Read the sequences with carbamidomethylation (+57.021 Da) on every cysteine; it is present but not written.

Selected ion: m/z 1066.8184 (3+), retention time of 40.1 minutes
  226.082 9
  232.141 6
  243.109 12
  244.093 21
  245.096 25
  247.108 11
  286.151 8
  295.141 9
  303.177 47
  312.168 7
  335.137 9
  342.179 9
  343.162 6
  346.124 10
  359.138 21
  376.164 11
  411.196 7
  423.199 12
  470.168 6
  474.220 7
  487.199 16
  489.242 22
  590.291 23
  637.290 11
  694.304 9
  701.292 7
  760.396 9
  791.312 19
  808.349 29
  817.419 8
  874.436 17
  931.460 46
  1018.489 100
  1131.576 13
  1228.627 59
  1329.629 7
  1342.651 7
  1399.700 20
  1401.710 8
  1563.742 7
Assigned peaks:
232.141: y2
303.177: y3
489.242: y5
590.291: y6
760.396: y8
817.419: y9
874.436: y10
931.460: y11
1018.489: y12
1131.576: y13
1228.627: y14
1399.700: y16
474.220: b4
637.290: b5
694.304: b6
808.349: b7
286.151: y3-NH3
791.312: b7-NH3
243.109: internal NQ
244.093: internal DQ
245.096: internal PM(+15.99)
335.137: internal YGN
342.179: internal NQV
343.162: internal QVD
346.124: internal TDE
359.138: internal NPM(+15.99)
487.199: internal PM(+15.99)NQ
701.292: internal PM(+15.99)NQVD
Candidates, best first:
1. KTDEYGNPM(+15.99)NQVDQYGNPISGGGGLTGEAGR (near certain)
Calculated mass: 3197.4320 Da | Matched intensity: 85% | Backbone bonds with an ion: 16 of 30 | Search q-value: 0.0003 | Neutral mass: 3197.433 Da

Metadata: Digestion was done with trypsin. Peptide fragmentation: HCD.